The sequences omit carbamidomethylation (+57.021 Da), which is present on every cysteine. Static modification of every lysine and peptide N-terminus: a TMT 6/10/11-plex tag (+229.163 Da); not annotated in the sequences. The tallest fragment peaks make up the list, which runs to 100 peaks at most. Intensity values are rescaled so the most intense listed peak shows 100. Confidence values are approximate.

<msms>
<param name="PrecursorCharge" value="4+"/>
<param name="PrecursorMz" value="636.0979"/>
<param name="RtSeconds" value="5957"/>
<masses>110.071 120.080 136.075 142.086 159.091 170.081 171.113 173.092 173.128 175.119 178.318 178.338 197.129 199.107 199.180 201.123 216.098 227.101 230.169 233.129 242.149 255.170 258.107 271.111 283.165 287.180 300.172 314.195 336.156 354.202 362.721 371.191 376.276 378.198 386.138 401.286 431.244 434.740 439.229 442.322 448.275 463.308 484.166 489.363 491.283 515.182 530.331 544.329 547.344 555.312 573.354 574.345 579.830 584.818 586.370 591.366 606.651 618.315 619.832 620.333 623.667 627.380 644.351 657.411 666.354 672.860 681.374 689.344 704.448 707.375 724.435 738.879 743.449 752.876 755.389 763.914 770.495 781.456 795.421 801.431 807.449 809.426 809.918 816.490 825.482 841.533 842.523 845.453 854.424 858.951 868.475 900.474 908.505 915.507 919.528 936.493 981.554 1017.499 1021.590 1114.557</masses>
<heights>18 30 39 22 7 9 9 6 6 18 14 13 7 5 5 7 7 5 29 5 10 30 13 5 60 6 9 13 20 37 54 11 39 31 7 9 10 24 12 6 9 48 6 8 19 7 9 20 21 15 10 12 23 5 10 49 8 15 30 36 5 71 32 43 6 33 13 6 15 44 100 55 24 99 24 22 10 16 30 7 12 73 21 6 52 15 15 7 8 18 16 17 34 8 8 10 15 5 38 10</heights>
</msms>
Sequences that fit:
1. AFVFDVIHEGCLVTPPELLR - 99%
Protein: Peroxisomal carnitine O-octanoyltransferase (CROT, Q9UKG9)
Organism: Homo sapiens
Measured neutral mass: 2540.362 Da
Order taken from the database: A1-F2, F4-V6, L12-V13
Peak identities:
110.071,immonium H
120.080,immonium F
175.119,y1
230.169,whole tag
314.195,y5++
362.721,y6++
401.286,y3
448.275,b2
530.331,y4
547.344,b3
579.830,b8++
627.380,y5
644.351,b9++
672.860,b10++
724.435,y6
752.876,b11++
825.482,y7
858.951,b13++
900.474,b14-H2O++
908.505,b6
1021.590,b7

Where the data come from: The sample was obtained from Homo sapiens. Sample details: material: cultured cells. The enzyme used for digestion was trypsin. The fragmentation method was HCD, and the measurements were made on Orbitrap Fusion Lumos.